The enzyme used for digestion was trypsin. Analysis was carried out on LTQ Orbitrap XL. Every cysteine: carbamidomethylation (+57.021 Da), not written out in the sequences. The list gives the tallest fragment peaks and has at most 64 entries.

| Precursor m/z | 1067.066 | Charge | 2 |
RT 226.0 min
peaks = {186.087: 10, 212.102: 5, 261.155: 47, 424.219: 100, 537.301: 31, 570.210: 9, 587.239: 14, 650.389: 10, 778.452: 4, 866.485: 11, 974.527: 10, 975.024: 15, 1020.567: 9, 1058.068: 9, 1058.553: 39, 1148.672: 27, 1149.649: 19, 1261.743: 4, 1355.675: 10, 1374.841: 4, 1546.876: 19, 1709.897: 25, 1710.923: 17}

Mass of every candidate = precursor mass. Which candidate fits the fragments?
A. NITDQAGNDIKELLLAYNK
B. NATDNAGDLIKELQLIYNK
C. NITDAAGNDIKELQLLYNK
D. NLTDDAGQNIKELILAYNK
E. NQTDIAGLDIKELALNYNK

B, sequence NATDNAGDLIKELQLIYNK. b and y ions matched: 3 for A, 16 for B, 10 for C, 3 for D and 3 for E.

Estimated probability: 0.99
Matched peaks:
186.087 b2
261.155 y2
424.219 y3
537.301 y4
570.210 b6-NH3
587.239 b6
650.389 y5
778.452 y6
866.485 y15^2
974.527 y17^2
975.024 y17^2 13C
1020.567 y8
1058.068 parent-H2O^2
1058.553 parent-NH3^2
1148.672 y9
1261.743 y10
1355.675 b13
1374.841 y11
1546.876 y13
1709.897 b16